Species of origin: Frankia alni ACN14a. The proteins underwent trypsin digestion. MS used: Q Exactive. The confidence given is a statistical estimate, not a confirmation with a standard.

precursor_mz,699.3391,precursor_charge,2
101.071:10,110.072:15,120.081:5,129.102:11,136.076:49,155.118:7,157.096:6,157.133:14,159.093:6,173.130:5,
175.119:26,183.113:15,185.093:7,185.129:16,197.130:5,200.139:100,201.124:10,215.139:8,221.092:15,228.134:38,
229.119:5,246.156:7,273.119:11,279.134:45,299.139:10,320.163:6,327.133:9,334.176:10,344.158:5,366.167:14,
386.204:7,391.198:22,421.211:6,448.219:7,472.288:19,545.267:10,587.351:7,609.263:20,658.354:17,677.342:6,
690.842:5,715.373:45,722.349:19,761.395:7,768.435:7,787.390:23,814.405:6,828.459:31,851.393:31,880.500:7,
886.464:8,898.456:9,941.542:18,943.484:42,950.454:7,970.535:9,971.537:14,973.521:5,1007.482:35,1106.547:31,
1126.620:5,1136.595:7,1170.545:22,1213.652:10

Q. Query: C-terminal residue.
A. Arginine, i.e. R.

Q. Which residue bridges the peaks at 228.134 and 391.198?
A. Gap 163.064: tyrosine (Y), residue mass 163.063.

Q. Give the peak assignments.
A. 175.119: y1, 246.156: y2, 609.263: y5, 722.349: y6, 851.393: y7, 950.454: y8, 1007.482: y9, 1170.545: y10, 228.134: b2, 391.198: b3, 448.219: b4, 545.267: y5-64, 787.390: y7-64, 886.464: y8-64, 943.484: y9-64, 1106.547: y10-64, 200.139: a2, 320.163: YGV internal, 334.176: LYG internal, 136.076: imm(Y)

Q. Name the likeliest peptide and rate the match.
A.
- NLYGVELSEM(ox)AR - almost certain
Apparently also in the isolation window: IASGQLLGADTPVR/2 at m/z 699.39, with 185.129: b2, 472.288: y4, 658.354: y6, 715.373: y7, 828.459: y8, 941.542: y9, 1126.620: y11, 1213.652: y12